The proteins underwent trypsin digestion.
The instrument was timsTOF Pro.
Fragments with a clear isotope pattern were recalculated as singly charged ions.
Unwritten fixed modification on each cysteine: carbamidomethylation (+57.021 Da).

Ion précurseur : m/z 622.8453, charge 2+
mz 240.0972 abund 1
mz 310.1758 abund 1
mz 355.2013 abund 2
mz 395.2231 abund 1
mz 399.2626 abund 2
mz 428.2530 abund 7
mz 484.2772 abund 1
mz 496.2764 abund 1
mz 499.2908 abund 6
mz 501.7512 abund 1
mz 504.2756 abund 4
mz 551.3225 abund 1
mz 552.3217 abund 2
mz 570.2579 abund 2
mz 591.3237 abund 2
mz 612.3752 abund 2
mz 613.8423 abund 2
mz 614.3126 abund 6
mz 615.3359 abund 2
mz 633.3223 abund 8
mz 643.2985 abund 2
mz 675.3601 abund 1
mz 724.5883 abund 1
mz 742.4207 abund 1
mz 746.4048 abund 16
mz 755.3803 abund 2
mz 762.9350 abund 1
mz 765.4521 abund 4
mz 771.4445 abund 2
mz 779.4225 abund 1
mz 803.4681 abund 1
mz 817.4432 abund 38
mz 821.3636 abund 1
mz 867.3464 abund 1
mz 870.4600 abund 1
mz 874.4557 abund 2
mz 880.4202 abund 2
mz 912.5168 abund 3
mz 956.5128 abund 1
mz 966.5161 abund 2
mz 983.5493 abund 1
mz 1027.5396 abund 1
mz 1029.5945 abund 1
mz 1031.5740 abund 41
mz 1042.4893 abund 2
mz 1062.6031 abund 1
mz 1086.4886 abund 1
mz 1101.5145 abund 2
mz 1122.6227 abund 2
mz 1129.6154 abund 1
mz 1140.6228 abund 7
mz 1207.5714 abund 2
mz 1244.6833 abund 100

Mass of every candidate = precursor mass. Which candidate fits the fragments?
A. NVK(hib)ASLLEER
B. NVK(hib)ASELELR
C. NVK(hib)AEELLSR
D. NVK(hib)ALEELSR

D
Matches among the b and y ions: 5 for A, 5 for B, 7 for C and 10 for D.

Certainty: strong, 90%
Peaks accounted for: 1244.6833 is prec, 1031.5740 is y8, 817.4432 is y7, 746.4048 is y6, 633.3223 is y5, 428.2530 is b3, 499.2908 is b4, 504.2756 is y4, 612.3752 is b5, 613.8423 is prec-H2O++, 399.2626 is internal K(hib)AL, 966.5161 is b8-NH3, 983.5493 is b8, 870.4600 is b7